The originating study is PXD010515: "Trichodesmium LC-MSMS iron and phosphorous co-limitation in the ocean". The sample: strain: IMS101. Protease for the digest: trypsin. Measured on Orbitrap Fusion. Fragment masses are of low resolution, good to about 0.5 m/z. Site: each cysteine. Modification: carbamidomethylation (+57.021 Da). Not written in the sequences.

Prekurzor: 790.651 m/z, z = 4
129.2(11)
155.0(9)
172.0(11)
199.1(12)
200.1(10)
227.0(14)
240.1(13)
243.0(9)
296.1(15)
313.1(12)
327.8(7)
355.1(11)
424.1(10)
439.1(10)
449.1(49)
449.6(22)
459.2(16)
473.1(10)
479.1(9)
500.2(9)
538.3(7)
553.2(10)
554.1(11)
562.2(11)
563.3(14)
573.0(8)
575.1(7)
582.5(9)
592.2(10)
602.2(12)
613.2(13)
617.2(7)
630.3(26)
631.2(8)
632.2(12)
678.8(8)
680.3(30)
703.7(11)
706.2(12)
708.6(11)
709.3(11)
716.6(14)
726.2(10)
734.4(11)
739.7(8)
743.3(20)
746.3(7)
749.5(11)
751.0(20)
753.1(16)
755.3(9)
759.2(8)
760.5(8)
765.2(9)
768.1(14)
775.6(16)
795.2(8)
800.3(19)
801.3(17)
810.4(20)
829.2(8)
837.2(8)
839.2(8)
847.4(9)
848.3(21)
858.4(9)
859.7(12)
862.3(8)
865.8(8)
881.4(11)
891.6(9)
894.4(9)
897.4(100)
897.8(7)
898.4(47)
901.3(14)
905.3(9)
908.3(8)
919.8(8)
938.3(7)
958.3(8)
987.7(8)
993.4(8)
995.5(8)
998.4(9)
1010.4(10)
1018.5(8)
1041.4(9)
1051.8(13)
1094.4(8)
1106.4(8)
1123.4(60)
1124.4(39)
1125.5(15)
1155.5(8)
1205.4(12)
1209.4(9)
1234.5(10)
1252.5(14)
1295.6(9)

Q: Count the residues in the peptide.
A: It contains 29 residues.

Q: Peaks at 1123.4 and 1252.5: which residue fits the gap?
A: Peak-to-peak difference 129.1; matches glutamate (E), residue mass 129.0.

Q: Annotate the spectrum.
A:
459.2	y(5)
630.3	y(7)
743.3	y(8)
800.3	y(9)
897.4	y(10)
449.1	y(10) 2+
1123.4	y(12)
562.2	y(12) 2+
1252.5	y(13)
755.3	y(15) 2+
1295.6	y(24) 2+
987.7	y(27) 3+
313.1	b(3)
613.2	y(7)-NH3
1234.5	y(13)-H2O
746.3	y(15)-H2O 2+
424.1	b(4)-H2O
553.2	b(5)-H2O
1041.4	b(9)-H2O
1155.5	b(10)-NH3
881.4	b(15)-H2O 2+
172.0	a(2)
631.2	y(7) 13C
1124.4	y(12) 13C

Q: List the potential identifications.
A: QALEESCLQLHDLIEKEPEPGLGNGGLGR (0.99)

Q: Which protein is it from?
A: Alpha-1,4 glucan phosphorylase (Tery_0218, Q119W7), residues 113 to 141.

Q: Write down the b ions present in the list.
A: b3.

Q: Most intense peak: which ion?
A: The peak at m/z 897.4 is y(10): the last 10 residues (PGLGNGGLGR), charge 1+.

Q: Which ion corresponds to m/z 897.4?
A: Peak m/z 897.4 -> y(10): the last 10 residues (PGLGNGGLGR), charge 1+.